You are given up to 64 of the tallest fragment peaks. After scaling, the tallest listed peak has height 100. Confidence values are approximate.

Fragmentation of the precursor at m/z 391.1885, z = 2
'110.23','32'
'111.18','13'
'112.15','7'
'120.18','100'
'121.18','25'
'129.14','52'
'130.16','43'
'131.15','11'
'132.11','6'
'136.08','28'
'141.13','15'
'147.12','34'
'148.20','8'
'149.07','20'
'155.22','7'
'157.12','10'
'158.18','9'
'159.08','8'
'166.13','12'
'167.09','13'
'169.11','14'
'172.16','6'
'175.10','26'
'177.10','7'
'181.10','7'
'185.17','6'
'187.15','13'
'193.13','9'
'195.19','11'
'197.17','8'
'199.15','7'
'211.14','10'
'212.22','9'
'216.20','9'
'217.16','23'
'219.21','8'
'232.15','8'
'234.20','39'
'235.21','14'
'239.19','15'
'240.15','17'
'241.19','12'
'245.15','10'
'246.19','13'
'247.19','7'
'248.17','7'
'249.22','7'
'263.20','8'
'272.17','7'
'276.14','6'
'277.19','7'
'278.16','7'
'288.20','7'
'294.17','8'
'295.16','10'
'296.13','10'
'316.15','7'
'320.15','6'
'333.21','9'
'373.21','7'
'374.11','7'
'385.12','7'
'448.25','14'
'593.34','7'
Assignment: EGFDVSK - high, 99%
Modified residues: none
Calculated mass: 780.3654 Da
Explained intensity: 33%
Cleavages seen: 5 of 6
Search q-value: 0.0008
Protein match: Outer membrane lipoprotein Blc (blc, P0A902)
Residues: 162-168
Protein's organism: Escherichia coli
Interpreted peaks: imm F at 120.18 | y(1)-H2O at 129.14 | y(2) at 234.20 | y(1) at 147.12 | y(2)-NH3 at 217.16 | b(2)-H2O at 169.11 | y(4) at 448.25 | b(2) at 187.15 | y(3) at 333.21

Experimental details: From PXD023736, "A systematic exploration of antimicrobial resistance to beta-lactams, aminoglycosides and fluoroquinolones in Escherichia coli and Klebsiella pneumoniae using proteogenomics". The sample material stems from Escherichia coli. Digest: trypsin. Which instrument and fragmentation? Orbitrap Fusion Lumos and HCD. Expect fragment mass errors of up to 0.5 m/z.